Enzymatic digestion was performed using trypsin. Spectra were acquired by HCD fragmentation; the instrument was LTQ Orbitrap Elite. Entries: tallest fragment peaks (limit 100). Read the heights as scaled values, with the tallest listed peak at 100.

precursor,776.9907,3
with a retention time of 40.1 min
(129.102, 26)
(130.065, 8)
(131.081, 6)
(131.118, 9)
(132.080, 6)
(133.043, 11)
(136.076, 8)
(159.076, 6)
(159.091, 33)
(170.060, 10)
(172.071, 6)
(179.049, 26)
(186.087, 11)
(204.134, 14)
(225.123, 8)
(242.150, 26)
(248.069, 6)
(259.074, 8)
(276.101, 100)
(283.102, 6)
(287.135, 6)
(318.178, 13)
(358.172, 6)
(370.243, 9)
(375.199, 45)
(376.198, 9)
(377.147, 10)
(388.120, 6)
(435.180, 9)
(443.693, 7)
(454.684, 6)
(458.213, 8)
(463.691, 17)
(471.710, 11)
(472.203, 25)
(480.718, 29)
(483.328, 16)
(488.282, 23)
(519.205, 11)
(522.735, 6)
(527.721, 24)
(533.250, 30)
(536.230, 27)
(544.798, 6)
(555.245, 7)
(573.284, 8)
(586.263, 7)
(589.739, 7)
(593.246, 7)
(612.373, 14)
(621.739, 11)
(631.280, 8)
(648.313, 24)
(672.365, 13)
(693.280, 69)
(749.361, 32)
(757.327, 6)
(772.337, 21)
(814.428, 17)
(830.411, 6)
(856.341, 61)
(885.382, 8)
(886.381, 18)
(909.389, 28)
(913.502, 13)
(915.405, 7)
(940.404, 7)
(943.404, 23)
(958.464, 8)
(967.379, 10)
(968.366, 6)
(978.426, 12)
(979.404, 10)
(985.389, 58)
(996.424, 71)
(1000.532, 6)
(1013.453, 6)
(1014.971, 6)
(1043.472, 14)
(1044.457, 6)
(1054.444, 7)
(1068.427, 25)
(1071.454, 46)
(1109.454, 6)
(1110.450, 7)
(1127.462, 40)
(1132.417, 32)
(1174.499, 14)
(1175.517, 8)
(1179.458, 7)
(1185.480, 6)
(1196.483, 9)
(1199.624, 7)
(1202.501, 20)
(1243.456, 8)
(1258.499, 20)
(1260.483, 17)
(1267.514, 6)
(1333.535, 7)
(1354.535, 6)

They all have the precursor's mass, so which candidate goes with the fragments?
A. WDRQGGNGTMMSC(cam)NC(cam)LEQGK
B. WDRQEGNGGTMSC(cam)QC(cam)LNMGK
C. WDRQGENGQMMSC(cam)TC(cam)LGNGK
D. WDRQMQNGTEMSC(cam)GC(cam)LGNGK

C.

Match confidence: 99%
Assigned peaks: 129.102 (y1-18), 133.043 (Imm-C(cam)), 159.091 (Imm-W), 172.071 (int. NG), 186.087 (int. QG), 204.134 (y2), 248.069 (int. SC(cam)), 318.178 (y3), 358.172 (y4-17), 375.199 (y4), 435.180 (b7-17^2+), 443.693 (b7^2+), 458.213 (b3), 463.691 (b8-17^2+), 472.203 (b8^2+), 488.282 (y5), 527.721 (b9-17^2+), 536.230 (b9^2+), 586.263 (b4), 593.246 (b10-17^2+), 631.280 (y6-17), 648.313 (y6), 749.361 (y7), 772.337 (b6), 886.381 (b7), 909.389 (y8), 915.405 (a8), 943.404 (b8), 978.426 (y9-18), 979.404 (y9-17), 996.424 (y9), 1054.444 (b9-17), 1071.454 (b9), 1109.454 (y10-18), 1110.450 (y10-17), 1127.462 (y10), 1174.499 (a10), 1185.480 (b10-17), 1202.501 (b10), 1258.499 (y11), 1333.535 (b11)